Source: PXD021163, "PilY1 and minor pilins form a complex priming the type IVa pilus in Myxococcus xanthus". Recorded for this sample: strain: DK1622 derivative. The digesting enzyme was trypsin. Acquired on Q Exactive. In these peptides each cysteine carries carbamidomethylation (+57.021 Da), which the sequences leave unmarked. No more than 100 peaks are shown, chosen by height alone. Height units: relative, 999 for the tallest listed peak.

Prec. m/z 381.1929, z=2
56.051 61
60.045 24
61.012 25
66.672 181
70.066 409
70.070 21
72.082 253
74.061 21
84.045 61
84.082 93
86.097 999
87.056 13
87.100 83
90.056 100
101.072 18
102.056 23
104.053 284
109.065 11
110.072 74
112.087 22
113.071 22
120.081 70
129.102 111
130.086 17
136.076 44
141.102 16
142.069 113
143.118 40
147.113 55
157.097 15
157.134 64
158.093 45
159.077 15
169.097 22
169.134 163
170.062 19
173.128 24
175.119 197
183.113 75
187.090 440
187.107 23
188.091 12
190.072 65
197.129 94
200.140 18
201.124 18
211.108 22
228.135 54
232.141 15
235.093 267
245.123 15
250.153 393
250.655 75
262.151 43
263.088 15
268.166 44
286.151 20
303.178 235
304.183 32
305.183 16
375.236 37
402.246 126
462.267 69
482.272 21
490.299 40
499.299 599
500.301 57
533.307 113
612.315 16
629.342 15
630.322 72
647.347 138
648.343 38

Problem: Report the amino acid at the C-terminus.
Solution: R (arginine).

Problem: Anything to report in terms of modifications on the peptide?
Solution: Modifications to report: none.

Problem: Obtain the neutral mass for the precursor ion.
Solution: (m/z − 1.00728) × 2 = 760.371 Da.

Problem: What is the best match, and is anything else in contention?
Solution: MMPVAGR 99%

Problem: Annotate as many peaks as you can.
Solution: y(1) = 175.12, y(2) = 232.14, y(3) = 303.18, y(4) = 402.25, y(5) = 499.30, y(5)++ = 250.15, b(2) = 263.09, y(1)-NH3 = 158.09, y(3)-NH3 = 286.15, y(5)-NH3 = 482.27, a(2) = 235.09, internal-PV-CO = 169.13, internal-PV = 197.13, internal-VAG = 228.14, internal-PVA = 268.17, immonium P = 70.07, immonium V = 72.08, immonium M = 104.05, immonium R-NH3 = 112.09, y(5)++ isotope = 250.66, y(3) isotope = 304.18, y(5) isotope = 500.30

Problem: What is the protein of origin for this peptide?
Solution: UDP-N-acetylmuramoyl-L-alanyl-D-glutamate--2,6-diaminopimelate ligase (murE, Q1D0S5), residues 329 to 335.

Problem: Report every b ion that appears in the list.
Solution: b2.